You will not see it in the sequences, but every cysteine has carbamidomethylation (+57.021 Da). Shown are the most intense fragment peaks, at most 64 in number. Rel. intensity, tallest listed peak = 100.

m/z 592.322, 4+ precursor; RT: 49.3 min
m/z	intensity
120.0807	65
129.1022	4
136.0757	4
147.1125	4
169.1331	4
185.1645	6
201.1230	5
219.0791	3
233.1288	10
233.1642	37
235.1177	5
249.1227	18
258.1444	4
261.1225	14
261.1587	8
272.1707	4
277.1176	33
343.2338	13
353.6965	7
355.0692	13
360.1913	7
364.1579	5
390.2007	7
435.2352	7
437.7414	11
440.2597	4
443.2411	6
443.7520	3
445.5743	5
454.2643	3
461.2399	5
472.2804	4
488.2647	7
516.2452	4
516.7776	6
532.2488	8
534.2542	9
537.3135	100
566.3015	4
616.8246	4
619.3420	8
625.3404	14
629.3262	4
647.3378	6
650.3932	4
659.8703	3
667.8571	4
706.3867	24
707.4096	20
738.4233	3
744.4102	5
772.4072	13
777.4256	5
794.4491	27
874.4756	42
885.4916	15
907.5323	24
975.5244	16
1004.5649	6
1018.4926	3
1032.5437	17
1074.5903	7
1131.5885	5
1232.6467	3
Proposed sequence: FLGSRPVQFPYVTPAPHEPVK [99%]
Modifications: none
Monoisotopic mass: 2365.2583 Da
Bond coverage: 11 of 20
Protein: E3 ubiquitin-protein ligase MGRN1 (MGRN1, O60291)
Position in protein: 62-82
Measured neutral mass: 2365.259 Da
Order taken from the database: F1-L2, G3-Q8, P10-Y11, P16-H17, P19-V20
Annotated peaks: 120.08 -> F immonium, 129.10 -> y1-H2O, 136.08 -> Y immonium, 147.11 -> y1, 201.12 -> int. VT, 233.13 -> int. PY-CO, 233.16 -> a2, 235.12 -> int. PH, 258.14 -> int. LGS, 261.12 -> int. PY, 261.16 -> b2, 343.23 -> y3, 353.70 -> y6++, 360.19 -> int. PYV, 364.16 -> int. PHE, 437.74 -> y8++, 440.26 -> int. SRPV, 445.57 -> y12+++, 454.26 -> y4-H2O, 461.24 -> int. PYVT, 472.28 -> y4, 488.26 -> y9++, 532.25 -> int. PAPHE, 629.33 -> int. PYVTPA, 667.86 -> y12++, 706.39 -> y6, 777.43 -> y7, 874.48 -> y8, 885.49 -> b8, 975.52 -> y9, 1074.59 -> y10

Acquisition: Origin (species): Homo sapiens. The fragmentation method was HCD.